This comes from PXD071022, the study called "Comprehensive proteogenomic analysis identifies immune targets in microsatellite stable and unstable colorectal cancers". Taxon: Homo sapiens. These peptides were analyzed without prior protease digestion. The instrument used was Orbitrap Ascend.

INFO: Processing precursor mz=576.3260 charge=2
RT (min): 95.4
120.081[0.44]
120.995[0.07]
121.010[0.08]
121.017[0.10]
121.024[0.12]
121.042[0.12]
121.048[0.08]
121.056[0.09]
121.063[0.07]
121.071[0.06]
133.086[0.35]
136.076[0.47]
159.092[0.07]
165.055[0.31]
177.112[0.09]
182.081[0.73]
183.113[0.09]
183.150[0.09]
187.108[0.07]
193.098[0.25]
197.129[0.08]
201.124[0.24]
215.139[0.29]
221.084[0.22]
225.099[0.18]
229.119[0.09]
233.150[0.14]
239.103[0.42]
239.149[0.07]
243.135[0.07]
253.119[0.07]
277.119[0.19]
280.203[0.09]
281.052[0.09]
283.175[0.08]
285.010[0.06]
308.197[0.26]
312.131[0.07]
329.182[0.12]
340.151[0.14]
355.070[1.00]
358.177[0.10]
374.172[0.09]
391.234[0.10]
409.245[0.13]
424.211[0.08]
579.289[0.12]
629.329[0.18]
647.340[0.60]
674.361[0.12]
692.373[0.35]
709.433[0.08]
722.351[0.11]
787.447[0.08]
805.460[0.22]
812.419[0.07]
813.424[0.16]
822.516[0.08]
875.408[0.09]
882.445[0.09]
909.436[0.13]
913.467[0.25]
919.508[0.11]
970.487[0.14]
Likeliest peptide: SHSPVALLNTL
Conf.: near certain, 99%
Modified residues: none
Molecular formula: C51H86N14O16
Theoretical neutral mass: 1150.6346 Da
Intensity explained: 17%
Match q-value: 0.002
Taxon: Homo sapiens
What each peak is: 215.14 [y2-H2O] | 225.10 [b2] | 233.15 [y2] | 312.13 [b3] | 329.18 [y3-H2O] | 579.29 [b6] | 674.36 [b7-H2O] | 692.37 [b7] | 787.45 [b8-H2O] | 805.46 [b8] | 822.52 [y8-H2O] | 919.51 [b9]